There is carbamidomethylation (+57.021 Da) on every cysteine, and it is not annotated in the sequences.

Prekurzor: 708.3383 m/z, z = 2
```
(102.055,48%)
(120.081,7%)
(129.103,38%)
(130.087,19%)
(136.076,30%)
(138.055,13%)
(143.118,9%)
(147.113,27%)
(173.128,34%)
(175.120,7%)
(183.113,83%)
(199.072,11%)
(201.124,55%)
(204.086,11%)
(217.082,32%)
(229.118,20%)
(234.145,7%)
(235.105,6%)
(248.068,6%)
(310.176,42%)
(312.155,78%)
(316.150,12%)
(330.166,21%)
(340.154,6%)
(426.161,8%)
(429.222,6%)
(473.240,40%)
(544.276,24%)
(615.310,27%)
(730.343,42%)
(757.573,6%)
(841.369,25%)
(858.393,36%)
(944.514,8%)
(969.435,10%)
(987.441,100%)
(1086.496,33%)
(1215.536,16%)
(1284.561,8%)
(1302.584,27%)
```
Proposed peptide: LSEVEQDAAYYK
Confidence in the match: 99%
Mass error: +0.3 ppm | Cleavages seen: 11 of 11 | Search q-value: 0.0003 | Observed mass: 1414.662 Da
Peak assignments: 102.055 = immonium E; 129.103 = y1-18; 130.087 = y1-17; 136.076 = immonium Y; 147.113 = y1; 173.128 = a2; 183.113 = b2-18; 199.072 = SE-18 internal; 201.124 = b2; 217.082 = SE internal; 229.118 = EV internal; 310.176 = y2; 312.155 = b3-18; 316.150 = SEV internal; 330.166 = b3; 473.240 = y3; 544.276 = y4; 615.310 = y5; 730.343 = y6; 841.369 = y7-17; 858.393 = y7; 969.435 = y8-18; 987.441 = y8; 1302.584 = y11

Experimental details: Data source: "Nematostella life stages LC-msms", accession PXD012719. The sample was sourced from Nematostella vectensis. Proteolytic enzyme: trypsin. Instrument | Q Exactive. Multiply charged fragments may be listed at their singly charged m/z, since the data were charge-deconvoluted.